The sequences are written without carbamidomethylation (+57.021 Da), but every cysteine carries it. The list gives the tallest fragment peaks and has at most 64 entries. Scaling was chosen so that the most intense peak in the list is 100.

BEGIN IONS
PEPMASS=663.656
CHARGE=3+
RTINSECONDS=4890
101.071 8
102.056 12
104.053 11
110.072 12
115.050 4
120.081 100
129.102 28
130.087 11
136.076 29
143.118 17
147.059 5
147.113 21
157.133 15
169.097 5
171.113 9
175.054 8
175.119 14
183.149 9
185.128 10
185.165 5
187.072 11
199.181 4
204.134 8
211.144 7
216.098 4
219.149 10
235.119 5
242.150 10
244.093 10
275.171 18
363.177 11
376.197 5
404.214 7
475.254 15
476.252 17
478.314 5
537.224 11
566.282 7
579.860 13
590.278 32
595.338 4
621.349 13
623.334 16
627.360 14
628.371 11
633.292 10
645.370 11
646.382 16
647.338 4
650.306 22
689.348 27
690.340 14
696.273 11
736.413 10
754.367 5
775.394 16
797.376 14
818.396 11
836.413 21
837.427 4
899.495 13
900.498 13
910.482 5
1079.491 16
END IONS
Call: [+43.0058]-MPHQLFIGGEFVDAEGAK - almost certain
PTMs: carbamylation on the N-terminus; Elemental formula: C89H133N23O27S; Theoretical neutral mass: 1987.9462 Da; Share of listed intensity explained: 59%; Backbone bonds with an ion: 12 of 17; Source protein: Cytosolic 10-formyltetrahydrofolate dehydrogenase (ALDH1L1, O75891); Measured neutral mass: 1987.946 Da; Order taken from the database: P2-Q4, G8-E10, G16-A17
Annotation: 101.071 [immonium Q], 102.056 [immonium E], 104.053 [immonium M], 110.072 [immonium H], 115.050 [int(GG)], 120.081 [immonium F], 129.102 [y(1)-H2O], 130.087 [y(1)-NH3], 143.118 [int(IG-CO)], 147.059 [a(1)], 147.113 [y(1)], 171.113 [int(IG)], 175.054 [b(1)], 187.072 [int(GE)], 235.119 [int(PH)], 242.150 [int(QL)], 244.093 [int(GGE)], 275.171 [y(3)], 363.177 [int(PHQ)], 404.214 [y(4)], 475.254 [y(5)], 537.224 [b(4)], 590.278 [y(6)], 623.334 [int(PHQLF)], 650.306 [b(5)], 689.348 [y(7)], 736.413 [int(PHQLFI)], 797.376 [b(6)], 836.413 [y(8)], 1079.491 [y(11)]

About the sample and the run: Source organism: Homo sapiens. Recorded for this sample: material: liver tissue; method: LC-MS/MS, Q Exactive HF. Proteolysis was carried out with trypsin. Fragment ions were generated by HCD.